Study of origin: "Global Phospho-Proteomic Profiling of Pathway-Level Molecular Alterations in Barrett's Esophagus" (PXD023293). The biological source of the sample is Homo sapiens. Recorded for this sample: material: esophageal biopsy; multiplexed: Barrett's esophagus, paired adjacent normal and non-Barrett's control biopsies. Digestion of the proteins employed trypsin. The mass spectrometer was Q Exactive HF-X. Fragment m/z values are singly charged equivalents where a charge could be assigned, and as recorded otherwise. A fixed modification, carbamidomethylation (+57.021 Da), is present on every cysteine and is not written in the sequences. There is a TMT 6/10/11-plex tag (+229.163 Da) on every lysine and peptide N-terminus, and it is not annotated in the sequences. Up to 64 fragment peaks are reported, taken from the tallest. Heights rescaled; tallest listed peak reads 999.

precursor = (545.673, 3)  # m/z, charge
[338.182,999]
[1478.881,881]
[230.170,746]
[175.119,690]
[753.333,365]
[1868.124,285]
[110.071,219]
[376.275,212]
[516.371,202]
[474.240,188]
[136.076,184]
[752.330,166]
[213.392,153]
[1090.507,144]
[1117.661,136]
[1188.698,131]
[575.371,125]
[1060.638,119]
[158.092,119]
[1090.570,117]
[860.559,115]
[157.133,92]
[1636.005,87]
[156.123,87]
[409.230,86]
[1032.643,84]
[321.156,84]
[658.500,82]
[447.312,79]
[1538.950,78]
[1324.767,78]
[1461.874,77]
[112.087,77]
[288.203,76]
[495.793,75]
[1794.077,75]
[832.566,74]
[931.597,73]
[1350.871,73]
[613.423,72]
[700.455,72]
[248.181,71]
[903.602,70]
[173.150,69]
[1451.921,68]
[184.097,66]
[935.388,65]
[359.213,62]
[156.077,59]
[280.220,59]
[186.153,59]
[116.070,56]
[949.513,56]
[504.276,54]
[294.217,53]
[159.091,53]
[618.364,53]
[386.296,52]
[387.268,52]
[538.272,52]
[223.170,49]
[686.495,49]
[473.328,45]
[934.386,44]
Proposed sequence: KVSSAEGAAK
Posterior probability: 0.90
Close rivals: none in contention
PTMs: only the fixed ones
Calculated mass: 1633.9972 Da
Matched intensity: 25%
Taxon: Homo sapiens
Order not fixed by the main ion series: none
Marked peaks:
[338.182,999] (?)
[1478.881,881] (?)
[230.170,746] (cleaved tag)
[175.119,690] (?)
[753.333,365] (?)
[1868.124,285] (?)
[110.071,219] (?)
[376.275,212] (y1)
[516.371,202] (?)
[474.240,188] (?)
[136.076,184] (?)
[752.330,166] (?)
[213.392,153] (?)
[1090.507,144] (?)
[1117.661,136] (b7)
[1188.698,131] (b8)
[575.371,125] (y4)
[1060.638,119] (b6)
[158.092,119] (?)
[1090.570,117] (?)
[860.559,115] (b4)
[157.133,92] (?)
[1636.005,87] (?)
[156.123,87] (?)
[409.230,86] (?)
[1032.643,84] (a6)
[321.156,84] (?)
[658.500,82] (a2)
[447.312,79] (y2)
[1538.950,78] (?)
[1324.767,78] (?)
[1461.874,77] (?)
[112.087,77] (?)
[288.203,76] (?)
[495.793,75] (?)
[1794.077,75] (?)
[832.566,74] (a4)
[931.597,73] (b5)
[1350.871,73] (?)
[613.423,72] (?)
[700.455,72] (?)
[248.181,71] (?)
[903.602,70] (a5)
[173.150,69] (?)
[1451.921,68] (?)
[184.097,66] (?)
[935.388,65] (?)
[359.213,62] (?)
[156.077,59] (?)
[280.220,59] (?)
[186.153,59] (?)
[116.070,56] (?)
[949.513,56] (y8)
[504.276,54] (?)
[294.217,53] (b1^2)
[159.091,53] (?)
[618.364,53] (?)
[386.296,52] (?)
[387.268,52] (b3^2)
[538.272,52] (?)
[223.170,49] (?)
[686.495,49] (b2)
[473.328,45] (?)
[934.386,44] (?)